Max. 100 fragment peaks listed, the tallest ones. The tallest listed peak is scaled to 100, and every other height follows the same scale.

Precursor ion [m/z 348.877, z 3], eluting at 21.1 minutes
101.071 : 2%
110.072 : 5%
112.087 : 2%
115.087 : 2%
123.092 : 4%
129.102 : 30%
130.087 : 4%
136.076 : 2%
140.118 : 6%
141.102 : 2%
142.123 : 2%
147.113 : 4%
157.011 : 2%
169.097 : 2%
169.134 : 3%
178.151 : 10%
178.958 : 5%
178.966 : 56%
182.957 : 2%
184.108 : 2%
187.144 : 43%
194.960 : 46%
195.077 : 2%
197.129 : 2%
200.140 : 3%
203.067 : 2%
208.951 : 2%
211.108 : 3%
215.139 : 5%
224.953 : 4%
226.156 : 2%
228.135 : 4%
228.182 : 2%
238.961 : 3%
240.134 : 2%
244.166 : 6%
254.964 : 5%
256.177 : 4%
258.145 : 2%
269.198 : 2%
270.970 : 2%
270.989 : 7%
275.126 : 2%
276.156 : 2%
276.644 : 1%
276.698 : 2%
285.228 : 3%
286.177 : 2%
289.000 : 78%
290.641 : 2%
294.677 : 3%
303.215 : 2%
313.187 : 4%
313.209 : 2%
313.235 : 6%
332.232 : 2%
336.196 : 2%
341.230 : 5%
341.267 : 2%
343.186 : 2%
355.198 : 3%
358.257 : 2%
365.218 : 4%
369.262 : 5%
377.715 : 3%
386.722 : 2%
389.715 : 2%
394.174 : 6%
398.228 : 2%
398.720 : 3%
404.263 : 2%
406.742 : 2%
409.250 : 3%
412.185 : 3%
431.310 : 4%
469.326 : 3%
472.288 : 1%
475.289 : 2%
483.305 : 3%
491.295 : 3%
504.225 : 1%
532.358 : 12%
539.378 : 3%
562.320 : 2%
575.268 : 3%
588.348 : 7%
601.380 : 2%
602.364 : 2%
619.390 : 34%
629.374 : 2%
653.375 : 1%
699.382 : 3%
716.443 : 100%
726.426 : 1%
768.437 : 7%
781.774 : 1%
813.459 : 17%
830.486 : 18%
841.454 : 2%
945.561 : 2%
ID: TLNPSTKRK (prob. 99%)
Chemical formula: C44H81N15O14; Matched intensity: 41%; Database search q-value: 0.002; Source protein: Tyrosine-protein kinase BAZ1B (BAZ1B, Q9UIG0); Protein positions: 300-308; Observed mass: 1043.609 Da; Residues the ladder does not order: none
Interpreted peaks:
112.09 R-NH3 immonium
129.10 y1-H2O
130.09 y1-NH3
147.11 y1
187.14 a2
197.13 b2-H2O
215.14 b2
303.22 y2
406.74 y7-H2O^2+
431.31 y3
472.29 y8^2+
532.36 y4
601.38 y5-H2O
602.36 y5-NH3
619.39 y5
716.44 y6
813.46 y7-NH3
830.49 y7

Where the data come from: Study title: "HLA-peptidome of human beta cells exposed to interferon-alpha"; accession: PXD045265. The material is from Homo sapiens. Sample conditions: strain: ECN90 beta-cell line; material: pancreatic beta cells; treatment: interferon-alpha; fraction: even HPLC fractions pool. Peptides analyzed as is, no protease digest. Instrument: Q Exactive HF.